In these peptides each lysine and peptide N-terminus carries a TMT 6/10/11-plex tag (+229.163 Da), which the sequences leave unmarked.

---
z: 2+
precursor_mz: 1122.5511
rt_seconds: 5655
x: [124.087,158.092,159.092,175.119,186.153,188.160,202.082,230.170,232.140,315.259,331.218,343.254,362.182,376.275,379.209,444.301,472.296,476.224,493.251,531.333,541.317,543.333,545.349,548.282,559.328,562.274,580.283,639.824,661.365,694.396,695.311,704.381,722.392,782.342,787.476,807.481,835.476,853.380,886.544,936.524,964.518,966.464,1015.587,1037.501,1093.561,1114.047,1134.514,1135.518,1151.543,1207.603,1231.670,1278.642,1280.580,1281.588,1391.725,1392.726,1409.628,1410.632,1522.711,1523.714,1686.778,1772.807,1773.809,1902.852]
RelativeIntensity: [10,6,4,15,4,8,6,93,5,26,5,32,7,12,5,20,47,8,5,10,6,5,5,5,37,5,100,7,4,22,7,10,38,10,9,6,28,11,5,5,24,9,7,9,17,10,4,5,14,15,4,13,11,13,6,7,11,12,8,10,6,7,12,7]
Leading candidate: LESYLEENALASDSNFGR, 0.99
Modifications: only the fixed ones
Formula: C94[13C]4H151N24[15N]O35
Precursor mass error: -1.4 ppm
Explained intensity: 88%
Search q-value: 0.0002
Source protein: Tetratricopeptide repeat domain 7, isoform A (Ttc7, Q7KN74)
Species: Drosophila melanogaster
Measured neutral mass: 2243.088 Da
Ions assigned: y1+ at 175.119 | y2+ at 232.140 | y3+ at 379.209 | y4+ at 493.251 | y5+ at 580.283 | y6+ at 695.311 | y7+ at 782.342 | y8+ at 853.380 | y9+ at 966.464 | y10+ at 1037.501 | y11+ at 1151.543 | y12+ at 1280.580 | y13+ at 1409.628 | y14+ at 1522.711 | y16+ at 1772.807 | b1+ at 343.254 | b2+ at 472.296 | b3+ at 559.328 | b4+ at 722.392 | b5+ at 835.476 | b6+ at 964.518 | b7+ at 1093.561 | b8+ at 1207.603 | b9+ at 1278.642 | b10+ at 1391.725 | y1-NH3+ at 158.092 | y3-NH3+ at 362.182 | y4-NH3+ at 476.224 | y5-H2O+ at 562.274 | y11-NH3+ at 1134.514 | b3-H2O+ at 541.317 | b4-H2O+ at 704.381 | a1+ at 315.259 | a2+ at 444.301 | a3+ at 531.333 | a4+ at 694.396 | a5+ at 807.481 | a6+ at 936.524 | parent-NH3++ at 1114.047 | int SN at 202.082 | tag ion at 230.170 | y11-NH3+ isotope at 1135.518 | y12+ isotope at 1281.588 | b10+ isotope at 1392.726 | y13+ isotope at 1410.632 | y14+ isotope at 1523.714 | y16+ isotope at 1773.809

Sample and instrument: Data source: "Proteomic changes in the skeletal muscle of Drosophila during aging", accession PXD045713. This sample is of Drosophila melanogaster origin. The sample: run type: fraction series; strain: w1118; material: thorax (skeletal muscle), male; mixed conditions: age 1 week and 8 weeks; fraction: 12. The protease used was trypsin. Data were collected with HCD fragmentation on Orbitrap Fusion.